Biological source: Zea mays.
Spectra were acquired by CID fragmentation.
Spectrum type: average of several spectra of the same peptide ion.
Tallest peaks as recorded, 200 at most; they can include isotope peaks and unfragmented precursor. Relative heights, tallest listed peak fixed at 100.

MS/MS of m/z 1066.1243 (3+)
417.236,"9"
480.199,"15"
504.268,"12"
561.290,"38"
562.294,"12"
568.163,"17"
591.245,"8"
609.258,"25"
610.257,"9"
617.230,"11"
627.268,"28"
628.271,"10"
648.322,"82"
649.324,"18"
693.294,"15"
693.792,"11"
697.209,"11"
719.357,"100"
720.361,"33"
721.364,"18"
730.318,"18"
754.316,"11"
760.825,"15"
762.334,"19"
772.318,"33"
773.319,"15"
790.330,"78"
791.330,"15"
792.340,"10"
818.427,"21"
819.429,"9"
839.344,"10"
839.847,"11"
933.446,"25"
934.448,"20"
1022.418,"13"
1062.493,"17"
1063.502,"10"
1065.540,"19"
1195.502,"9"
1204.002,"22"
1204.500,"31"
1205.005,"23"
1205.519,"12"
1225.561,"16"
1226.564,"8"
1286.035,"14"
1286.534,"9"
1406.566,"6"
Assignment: AYSASFYPC[Carbamidomethyl]MDILYEC[Carbamidomethyl]YEDVASGSEIR [0.99]
Chemical formula: C140H202N32O48S3
Calculated monoisotopic mass: 3195.3511 Da
Share of listed intensity explained: 90%
Residues whose order the peaks leave open: A1-S5, P8-I12, Y14-E15, E25-R27
Interpreted peaks: 417.236 y3 +EIR; 504.268 y4 +S; 561.290 y5 +G; 648.322 y6 +S; 719.357 y7 +A; 818.427 y8 +V; 933.446 y9 +D; 1062.493 y10 +E; 1225.561 y11 +Y; 693.294 y12++ +C[Carbamidomethyl]; 839.344 y14++ +YE; 1204.002 y20++; 480.199 b5; 627.268 b6 +F; 790.330 b7 +Y; 1406.566 b12; 1195.502 y20-NH3++; 609.258 b6-H2O; 772.318 b7-H2O; 762.334 a7; 568.163 internal-C[Carbamidomethyl]YED; 617.230 internal-PC[Carbamidomethyl]MDI; 730.318 internal-PC[Carbamidomethyl]MDIL; 562.294 y5 iso1; 610.257 b6-H2O iso1; 628.271 b6 iso1; 649.324 y6 iso1; 693.792 y12++ iso1; 720.361 y7 iso1; 721.364 y7 iso2; 773.319 b7-H2O iso1; 791.330 b7 iso1; 792.340 b7 iso2; 819.429 y8 iso1; 839.847 y14++ iso1; 934.448 y9 iso1; 1063.502 y10 iso1; 1204.500 y20++ iso1; 1205.005 y20++ iso2; 1205.519 y20++ iso3; 1226.564 y11 iso1